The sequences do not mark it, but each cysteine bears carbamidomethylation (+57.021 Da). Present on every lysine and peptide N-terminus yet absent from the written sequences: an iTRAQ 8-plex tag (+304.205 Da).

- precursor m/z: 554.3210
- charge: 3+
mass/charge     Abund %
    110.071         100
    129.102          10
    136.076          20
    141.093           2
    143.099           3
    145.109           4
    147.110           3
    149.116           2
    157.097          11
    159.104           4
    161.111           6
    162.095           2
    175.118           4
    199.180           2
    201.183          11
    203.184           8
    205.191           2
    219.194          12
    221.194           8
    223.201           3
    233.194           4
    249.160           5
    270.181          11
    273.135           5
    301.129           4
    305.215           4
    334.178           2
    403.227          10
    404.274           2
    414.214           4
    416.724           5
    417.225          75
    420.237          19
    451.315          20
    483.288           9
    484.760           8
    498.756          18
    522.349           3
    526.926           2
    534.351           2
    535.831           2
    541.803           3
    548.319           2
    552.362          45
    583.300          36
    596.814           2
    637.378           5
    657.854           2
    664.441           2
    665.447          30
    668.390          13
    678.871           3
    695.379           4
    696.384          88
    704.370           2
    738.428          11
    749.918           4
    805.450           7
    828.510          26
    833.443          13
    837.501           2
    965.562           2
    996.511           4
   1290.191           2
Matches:
  DYLHYITK (high)
PTMs: only the fixed ones; Chemical formula: C64[13C]14H121N17[15N]2O20; Calculated monoisotopic mass: 1659.9446 Da; Mass error: -2.0 ppm; Share of listed intensity explained: 74%; Bond coverage: 7 of 7; Observed mass: 1659.941 Da
Fragment annotation: 451.315 = y1 | 552.362 = y2 | 665.447 = y3 | 828.510 = y4 | 965.562 = y5 | 483.288 = y5++ | 420.237 = b1 | 583.300 = b2 | 696.384 = b3 | 833.443 = b4 | 417.225 = b4++ | 996.511 = b5 | 498.756 = b5++ | 534.351 = y2-H2O | 596.814 = b7-H2O++ | 668.390 = a3 | 805.450 = a4 | 548.319 = precursor-H2O+++ | 273.135 = internal-HY-CO | 301.129 = internal-HY | 414.214 = internal-YLH | 110.071 = imm H | 136.076 = imm Y | 305.215 = tag ion

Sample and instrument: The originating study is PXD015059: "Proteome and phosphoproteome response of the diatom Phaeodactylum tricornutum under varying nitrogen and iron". Derived from Phaeodactylum tricornutum. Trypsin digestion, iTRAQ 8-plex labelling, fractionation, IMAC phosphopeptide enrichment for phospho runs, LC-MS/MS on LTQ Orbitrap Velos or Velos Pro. Sample details: material: cells; fraction: fraction 4. Instrument: LTQ Orbitrap Velos.